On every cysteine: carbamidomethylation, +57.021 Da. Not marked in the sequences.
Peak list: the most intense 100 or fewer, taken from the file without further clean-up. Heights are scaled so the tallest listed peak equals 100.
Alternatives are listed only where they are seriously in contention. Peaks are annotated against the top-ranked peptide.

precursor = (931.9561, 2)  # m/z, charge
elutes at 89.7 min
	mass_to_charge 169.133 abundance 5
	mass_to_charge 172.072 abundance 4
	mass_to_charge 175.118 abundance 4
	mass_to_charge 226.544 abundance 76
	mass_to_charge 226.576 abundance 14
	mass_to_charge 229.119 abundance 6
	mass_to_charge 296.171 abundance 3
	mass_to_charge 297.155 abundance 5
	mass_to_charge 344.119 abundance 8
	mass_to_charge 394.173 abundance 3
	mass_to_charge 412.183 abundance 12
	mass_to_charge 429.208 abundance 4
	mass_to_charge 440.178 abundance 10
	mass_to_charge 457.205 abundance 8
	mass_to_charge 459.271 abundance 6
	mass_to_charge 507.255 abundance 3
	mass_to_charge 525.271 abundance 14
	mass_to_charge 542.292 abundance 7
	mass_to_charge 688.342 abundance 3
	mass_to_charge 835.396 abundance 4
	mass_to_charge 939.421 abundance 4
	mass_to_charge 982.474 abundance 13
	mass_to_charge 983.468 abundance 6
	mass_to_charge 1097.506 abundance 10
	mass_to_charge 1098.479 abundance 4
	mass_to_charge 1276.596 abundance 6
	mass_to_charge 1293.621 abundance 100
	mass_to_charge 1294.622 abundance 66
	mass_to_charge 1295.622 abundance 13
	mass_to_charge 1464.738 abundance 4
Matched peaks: 175.118 is y1 +R, 459.271 is y4 +VNA, 688.342 is y6 +ND, 835.396 is y7 +F, 982.474 is y8 +F, 1097.506 is y9 +D, 1293.621 is y11 +PV, 229.119 is b2 +LD, 457.205 is b5 +GNG, 1276.596 is y11-NH3, 440.178 is b5-NH3, 429.208 is a5, 172.072 is internal GN, 344.119 is internal DGNG, 983.468 is y8 isotope, 1294.622 is y11 isotope, 1295.622 is y11 2nd isotope
Proposed peptide: LDGNGIPVDFFNDVNAR
Chance of being right: 99%
Mods: none | Error: +1.0 ppm | Share of listed intensity explained: 64% | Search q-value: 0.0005 | Organism: Fervidobacterium gondwanense | Precursor neutral mass: 1861.898 Da

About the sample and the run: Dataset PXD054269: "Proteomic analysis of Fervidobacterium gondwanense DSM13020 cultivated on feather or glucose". The sample is from Fervidobacterium gondwanense DSM 13020. Proteins were cut into peptides with trypsin. Which instrument? Orbitrap Exploris 480.